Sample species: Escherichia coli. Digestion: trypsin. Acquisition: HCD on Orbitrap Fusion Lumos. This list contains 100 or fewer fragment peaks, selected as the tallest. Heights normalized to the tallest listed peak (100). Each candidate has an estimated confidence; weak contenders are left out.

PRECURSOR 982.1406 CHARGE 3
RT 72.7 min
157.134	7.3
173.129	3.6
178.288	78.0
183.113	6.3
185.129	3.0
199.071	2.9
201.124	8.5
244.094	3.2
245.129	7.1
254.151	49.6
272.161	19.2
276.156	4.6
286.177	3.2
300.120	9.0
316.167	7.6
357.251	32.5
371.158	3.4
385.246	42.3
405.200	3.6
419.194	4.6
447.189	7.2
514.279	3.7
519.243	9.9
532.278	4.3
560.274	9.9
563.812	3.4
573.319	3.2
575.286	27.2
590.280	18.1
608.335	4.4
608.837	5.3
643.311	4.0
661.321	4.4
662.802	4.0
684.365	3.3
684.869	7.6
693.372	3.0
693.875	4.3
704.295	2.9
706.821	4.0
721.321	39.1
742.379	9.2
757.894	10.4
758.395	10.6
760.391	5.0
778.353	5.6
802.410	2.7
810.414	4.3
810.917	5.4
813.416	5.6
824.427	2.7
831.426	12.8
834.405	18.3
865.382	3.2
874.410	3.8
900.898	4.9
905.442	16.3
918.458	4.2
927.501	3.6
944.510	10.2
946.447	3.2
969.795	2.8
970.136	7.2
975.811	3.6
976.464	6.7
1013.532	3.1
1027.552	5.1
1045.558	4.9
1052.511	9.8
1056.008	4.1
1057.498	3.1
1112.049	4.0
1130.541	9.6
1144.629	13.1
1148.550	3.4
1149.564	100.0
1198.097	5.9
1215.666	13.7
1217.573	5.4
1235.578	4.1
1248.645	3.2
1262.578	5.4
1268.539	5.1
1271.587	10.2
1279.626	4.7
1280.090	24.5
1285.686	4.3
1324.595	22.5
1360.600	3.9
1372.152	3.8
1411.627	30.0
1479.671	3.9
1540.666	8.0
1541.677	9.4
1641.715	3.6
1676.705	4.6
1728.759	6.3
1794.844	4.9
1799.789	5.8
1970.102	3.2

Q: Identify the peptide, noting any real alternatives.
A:
1. VTAIPSDFITVASTESC(+57.02)P(+15.99)FAIMANEEK: very high

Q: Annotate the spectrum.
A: 276.156 y(2), 405.200 y(3), 519.243 y(4), 590.280 y(5), 721.321 y(6), 834.405 y(7), 905.442 y(8), 1052.511 y(9), 706.821 y(12)^2, 1541.677 y(13), 865.382 y(15)^2, 900.898 y(16)^2, 1057.498 y(19)^2, 201.124 b(2), 272.161 b(3), 385.246 b(4), 684.365 b(7), 831.426 b(8), 944.510 b(9), 1045.558 b(10), 1144.629 b(11), 1215.666 b(12), 704.295 y(6)-NH3, 1271.587 y(23)-H2O^2, 183.113 b(2)-H2O, 254.151 b(3)-H2O, 813.416 b(8)-H2O, 1027.552 b(10)-H2O, 173.129 a(2), 357.251 a(4), 976.464 precursor-NH3^3, 286.177 int TAI, 300.120 int PSD, 447.189 int PSDF, 560.274 int PSDFI, 661.321 int PSDFIT

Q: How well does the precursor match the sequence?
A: The error is +4.0 ppm, given a calculated m/z of 982.1367.

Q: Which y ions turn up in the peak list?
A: y2, y3, y4, y5, y6, y7, y8, y9, y12, y13, y15, y16 and y19.